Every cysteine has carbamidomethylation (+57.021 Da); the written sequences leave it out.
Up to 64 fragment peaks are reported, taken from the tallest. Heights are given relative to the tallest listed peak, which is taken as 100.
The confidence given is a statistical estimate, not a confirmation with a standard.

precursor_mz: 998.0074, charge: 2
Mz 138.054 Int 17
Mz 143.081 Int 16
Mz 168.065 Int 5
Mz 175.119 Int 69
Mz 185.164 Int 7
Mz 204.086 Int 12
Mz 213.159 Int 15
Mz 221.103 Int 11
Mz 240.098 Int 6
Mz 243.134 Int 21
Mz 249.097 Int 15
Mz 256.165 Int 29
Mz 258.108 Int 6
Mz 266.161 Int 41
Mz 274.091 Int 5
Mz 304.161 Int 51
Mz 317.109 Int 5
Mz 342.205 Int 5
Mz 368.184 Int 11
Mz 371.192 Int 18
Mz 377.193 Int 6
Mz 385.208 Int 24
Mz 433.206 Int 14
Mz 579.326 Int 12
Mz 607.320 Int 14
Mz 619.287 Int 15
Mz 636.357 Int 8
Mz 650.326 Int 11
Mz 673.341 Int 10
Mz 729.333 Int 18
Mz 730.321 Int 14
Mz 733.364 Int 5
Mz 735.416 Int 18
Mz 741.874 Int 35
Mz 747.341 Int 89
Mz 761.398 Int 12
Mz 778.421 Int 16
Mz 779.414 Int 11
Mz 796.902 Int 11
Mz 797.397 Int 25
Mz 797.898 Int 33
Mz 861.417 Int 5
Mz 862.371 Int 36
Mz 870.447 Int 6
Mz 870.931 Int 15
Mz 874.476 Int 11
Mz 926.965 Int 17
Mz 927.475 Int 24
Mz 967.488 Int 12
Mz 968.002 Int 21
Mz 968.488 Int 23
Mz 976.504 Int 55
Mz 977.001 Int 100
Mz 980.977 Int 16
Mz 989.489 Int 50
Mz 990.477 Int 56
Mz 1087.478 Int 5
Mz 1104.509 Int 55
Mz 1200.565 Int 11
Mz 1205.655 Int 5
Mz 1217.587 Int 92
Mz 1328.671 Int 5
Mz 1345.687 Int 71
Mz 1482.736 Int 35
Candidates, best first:
- [Carbamyl]-VLEQHKLNKDQWEER (99%)
Mods: carbamylation on the N-terminus; Theoretical neutral mass: 1993.9970 Da; Mass error: +1.6 ppm; Bond coverage: 14 of 14; Neutral mass: 1994.000 Da
Fragment matches: {"143.08": "b1", "175.12": "y1", "240.10": "internal EQ-H2O", "243.13": "internal LE", "256.17": "b2", "258.11": "internal EQ", "266.16": "internal HK", "304.16": "y2", "371.19": "internal LEQ", "385.21": "b3", "433.21": "y3", "619.29": "y4", "650.33": "b5", "673.34": "y10++", "729.33": "y5-H2O", "730.32": "y5-NH3", "733.36": "y11-NH3++", "741.87": "y11++", "747.34": "y5", "761.40": "b6-NH3", "778.42": "b6", "796.90": "y12-H2O++", "797.40": "y12-NH3++", "797.90": "y12-NH3++ M+1", "861.42": "y13-H2O++", "862.37": "y6", "874.48": "b7-NH3", "926.97": "y14++", "927.48": "y14++ M+1", "989.49": "prec-NH3++", "990.48": "y7", "1087.48": "y8-NH3", "1104.51": "y8", "1200.57": "y9-NH3", "1217.59": "y9", "1328.67": "y10-NH3", "1345.69": "y10", "1482.74": "y11"}

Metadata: Taxon: Homo sapiens. Sample details: material: lung tissue; clinical group: lung squamous cell carcinoma tumor; method: label-free LC-MS/MS, Q Exactive, basic reversed-phase fractionation; fraction: bRPLC fraction 10. Enzymatic digestion was performed using trypsin. MS2 fragmentation method: HCD.